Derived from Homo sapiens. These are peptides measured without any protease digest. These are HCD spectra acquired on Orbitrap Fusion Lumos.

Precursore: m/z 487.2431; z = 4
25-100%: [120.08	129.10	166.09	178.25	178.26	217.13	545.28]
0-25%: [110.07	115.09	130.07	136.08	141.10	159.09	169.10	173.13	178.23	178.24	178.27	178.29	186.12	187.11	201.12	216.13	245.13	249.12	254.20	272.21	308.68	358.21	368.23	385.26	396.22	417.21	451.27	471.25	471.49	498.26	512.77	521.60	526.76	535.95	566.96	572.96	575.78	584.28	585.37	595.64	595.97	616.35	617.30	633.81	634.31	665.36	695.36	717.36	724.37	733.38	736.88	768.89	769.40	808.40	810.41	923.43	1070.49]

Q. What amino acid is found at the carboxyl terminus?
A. Phenylalanine, symbol F.

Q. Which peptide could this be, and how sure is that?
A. {"PFSKKDWYDVKAPAM(ox)F": "99%"}

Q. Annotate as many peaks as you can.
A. 120.08 -> immonium F; 136.08 -> immonium Y; 159.09 -> immonium W; 166.09 -> y1; 217.13 -> a2; 245.13 -> b2; 249.12 -> y2-CH4SO; 368.23 -> int KAPA; 417.21 -> y4-CH4SO; 471.25 -> prec-CH4SO++++; 521.60 -> b13+++; 526.76 -> b8++; 545.28 -> b14+++; 584.28 -> b9++; 616.35 -> y6-CH4SO; 633.81 -> b10++; 634.31 -> b10++ isotope; 724.37 -> b12-H2O++; 733.38 -> b12++

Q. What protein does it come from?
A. Small ribosomal subunit protein eS1 (RPS3A, P61247), residues 24 to 39.

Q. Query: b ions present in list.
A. b2, b8, b9, b10, b12, b13 and b14.